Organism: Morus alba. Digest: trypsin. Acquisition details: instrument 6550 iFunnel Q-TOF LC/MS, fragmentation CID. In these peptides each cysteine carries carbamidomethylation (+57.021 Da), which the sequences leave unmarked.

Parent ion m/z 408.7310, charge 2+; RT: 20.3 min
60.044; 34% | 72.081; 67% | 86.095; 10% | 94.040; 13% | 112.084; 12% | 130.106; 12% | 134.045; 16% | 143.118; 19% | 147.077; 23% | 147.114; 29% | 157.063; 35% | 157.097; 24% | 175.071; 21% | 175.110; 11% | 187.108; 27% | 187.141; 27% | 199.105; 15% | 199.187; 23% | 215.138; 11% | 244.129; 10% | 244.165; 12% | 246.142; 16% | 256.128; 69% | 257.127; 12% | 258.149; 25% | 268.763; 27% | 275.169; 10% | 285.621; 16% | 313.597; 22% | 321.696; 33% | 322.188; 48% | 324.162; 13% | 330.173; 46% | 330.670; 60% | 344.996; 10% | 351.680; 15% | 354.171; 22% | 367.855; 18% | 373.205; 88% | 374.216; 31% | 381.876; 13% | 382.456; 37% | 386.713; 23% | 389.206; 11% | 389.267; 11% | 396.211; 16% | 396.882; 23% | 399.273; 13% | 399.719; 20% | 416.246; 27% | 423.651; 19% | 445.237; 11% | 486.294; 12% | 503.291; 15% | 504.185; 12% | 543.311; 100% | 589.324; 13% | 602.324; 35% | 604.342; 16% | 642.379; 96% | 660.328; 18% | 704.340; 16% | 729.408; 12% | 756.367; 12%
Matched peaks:
* 147.114 = y1
* 373.205 = y3
* 486.294 = y4
* 543.311 = y5
* 642.379 = y6
* 321.696 = y6(2+)
* 729.408 = y7
* 175.071 = b2
* 258.149 = y2-H2O
* 157.063 = b2-H2O
* 256.128 = b3-H2O
* 60.044 = a1
* 147.077 = a2
* 246.142 = a3
* 399.719 = precursor-H2O(2+)
* 157.097 = internal VG
* 187.108 = internal SV
* 244.129 = internal SVG
* 72.081 = imm. V
* 86.095 = imm. L/I
Call: SSVGIPEK
Chance of being right: 0.90
Modifications: none
Elemental formula: C35H61N9O13
Theoretical neutral mass: 815.4389 Da
Precursor error: +10.5 ppm
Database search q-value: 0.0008
Protein match: 65-kDa microtubule-associated protein 1 (L484_012448, W9R8X5)
Residues: 185-192
Observed mass: 815.447 Da
Residues whose order the peaks leave open: P6-E7